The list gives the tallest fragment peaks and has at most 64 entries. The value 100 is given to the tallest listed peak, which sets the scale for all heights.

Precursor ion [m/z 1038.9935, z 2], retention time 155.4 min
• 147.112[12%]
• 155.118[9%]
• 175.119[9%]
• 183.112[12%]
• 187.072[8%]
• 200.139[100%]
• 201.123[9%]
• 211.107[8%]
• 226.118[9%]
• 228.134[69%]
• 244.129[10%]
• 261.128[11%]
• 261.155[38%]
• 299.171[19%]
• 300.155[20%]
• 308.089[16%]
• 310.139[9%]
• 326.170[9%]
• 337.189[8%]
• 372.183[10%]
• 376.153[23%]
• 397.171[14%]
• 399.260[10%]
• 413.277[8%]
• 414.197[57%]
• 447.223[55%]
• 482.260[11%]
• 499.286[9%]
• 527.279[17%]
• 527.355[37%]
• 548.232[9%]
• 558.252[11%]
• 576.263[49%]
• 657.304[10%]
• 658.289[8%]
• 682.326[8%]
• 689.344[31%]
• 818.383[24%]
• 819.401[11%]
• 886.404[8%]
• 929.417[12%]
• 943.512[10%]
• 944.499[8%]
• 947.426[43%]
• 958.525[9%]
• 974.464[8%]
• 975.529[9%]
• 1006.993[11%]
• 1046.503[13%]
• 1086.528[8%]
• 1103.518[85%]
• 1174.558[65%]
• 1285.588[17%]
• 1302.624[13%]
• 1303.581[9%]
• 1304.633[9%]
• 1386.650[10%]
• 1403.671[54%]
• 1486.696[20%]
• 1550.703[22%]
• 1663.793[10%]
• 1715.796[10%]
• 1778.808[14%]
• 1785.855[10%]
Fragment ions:
m/z 147.112: y1
m/z 261.155: y2
m/z 447.223: y4
m/z 576.263: y5
m/z 689.344: y6
m/z 818.383: y7
m/z 947.426: y8
m/z 1046.503: y9
m/z 1103.518: y10
m/z 1174.558: y11
m/z 1302.624: y12
m/z 1403.671: y13
m/z 1550.703: y14
m/z 1663.793: y15
m/z 1778.808: y16
m/z 228.134: b2
m/z 299.171: b3
m/z 414.197: b4
m/z 527.279: b5
m/z 974.464: b9
m/z 244.129: y2-NH3
m/z 372.183: y3-H2O
m/z 558.252: y5-H2O
m/z 929.417: y8-H2O
m/z 1285.588: y12-NH3
m/z 1386.650: y13-NH3
m/z 1486.696: y14-CH4SO
m/z 1785.855: y17-CH4SO
m/z 211.107: b2-NH3
m/z 397.171: b4-NH3
m/z 657.304: b6-NH3
m/z 886.404: b8-NH3
m/z 200.139: a2
m/z 499.286: a5
m/z 1006.993: p-CH4SO²⁺
m/z 187.072: internal-AD
m/z 261.128: internal-LM[+15.9949]
m/z 300.155: internal-IAD
m/z 376.153: internal-DLM[+15.9949]
Call: NIADLM[+15.9949]TQAGVEEIEGENK
Estimated confidence: 99%
Next best: -
Modified residues: oxidation on M6
Chemical formula: C85H141N23O35S
Theoretical neutral mass: 2075.9681 Da
Explained intensity: 79%
Protein's organism: Danio rerio
Observed mass: 2075.972 Da

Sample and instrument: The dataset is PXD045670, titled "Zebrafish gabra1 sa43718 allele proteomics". Sampled organism(s): Danio rerio. Proteomics of whole brain homogenates from zebrafish larvae carrying the gabra1 sa43718 nonsense allele compared with wildtype siblings. Pools of nine brains per genotype with two biological replicates were analysed to find proteins with abnormal expression after loss of gabra1 function. Experimental condition: material: whole brain homogenate. Digestion was done with trypsin. The data come from Q Exactive.